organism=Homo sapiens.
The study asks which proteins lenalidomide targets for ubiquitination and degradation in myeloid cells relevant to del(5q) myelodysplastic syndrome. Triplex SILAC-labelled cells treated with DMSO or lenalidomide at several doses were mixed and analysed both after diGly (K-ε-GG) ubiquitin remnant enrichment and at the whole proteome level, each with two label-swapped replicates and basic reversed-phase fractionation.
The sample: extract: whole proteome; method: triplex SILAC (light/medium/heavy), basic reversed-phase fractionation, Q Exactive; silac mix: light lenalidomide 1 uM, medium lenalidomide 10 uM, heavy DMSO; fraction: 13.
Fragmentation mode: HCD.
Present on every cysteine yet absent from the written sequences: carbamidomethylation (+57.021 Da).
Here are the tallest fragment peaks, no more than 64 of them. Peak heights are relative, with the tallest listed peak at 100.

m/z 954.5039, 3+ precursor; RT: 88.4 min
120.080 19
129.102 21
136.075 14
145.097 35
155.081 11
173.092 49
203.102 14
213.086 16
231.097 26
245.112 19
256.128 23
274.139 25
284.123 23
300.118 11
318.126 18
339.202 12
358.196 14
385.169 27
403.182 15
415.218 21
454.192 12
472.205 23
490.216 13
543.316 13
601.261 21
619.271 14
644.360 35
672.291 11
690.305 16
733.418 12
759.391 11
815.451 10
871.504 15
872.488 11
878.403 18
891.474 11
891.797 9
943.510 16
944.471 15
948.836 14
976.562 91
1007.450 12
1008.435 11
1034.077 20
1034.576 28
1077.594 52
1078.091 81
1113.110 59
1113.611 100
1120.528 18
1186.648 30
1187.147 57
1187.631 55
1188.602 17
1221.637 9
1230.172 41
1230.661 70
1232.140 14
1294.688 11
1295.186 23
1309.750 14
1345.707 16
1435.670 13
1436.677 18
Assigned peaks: y11 1113.611, y18^2 976.562, y20^2 isotope 1078.091, y21^2 1113.110, y22^2 isotope 1187.147, y20^2 1077.594, b2 173.092, y23^2 1230.172, a2 145.097, y6 644.360, y22^2 1186.648, y19^2 isotope 1034.576, b4-18 385.169, internal TE 231.097, b3 274.139, b5-18 472.205, y24^2 isotope 1295.186, internal GPE 284.123, b3-18 256.128, y4 415.218, y19^2 1034.077, F immonium 120.080, b11 1120.528, b7-18 690.305, y9 943.510, internal DP 213.086, b4 403.182, y16^2 871.504, y13 1309.750, b6-18 619.271, y3 358.196, p-17^3 948.836, Y immonium 136.075, internal TE-28 203.102, y5 543.316, b5 490.216, b10 1007.450, y14^2 733.418, y8 872.488, y7 759.391, b2-18 155.081, y24^2 1294.688, internal SDP 300.118, y23-17^2 1221.637
Candidate peptides: {"TATESFASDPILYRPVAVALDTKGPEI": "99%"}
Calculated monoisotopic mass: 2860.4858 Da
Error: +1.4 ppm
Explained intensity: 75%
Bond coverage: 20 of 26
Protein match: Pyruvate kinase PKM (PKM, P14618)
Observed mass: 2860.490 Da
Order taken from the database: T1-A2, L12-Y13, P15-V16, A17-V18, P25-I27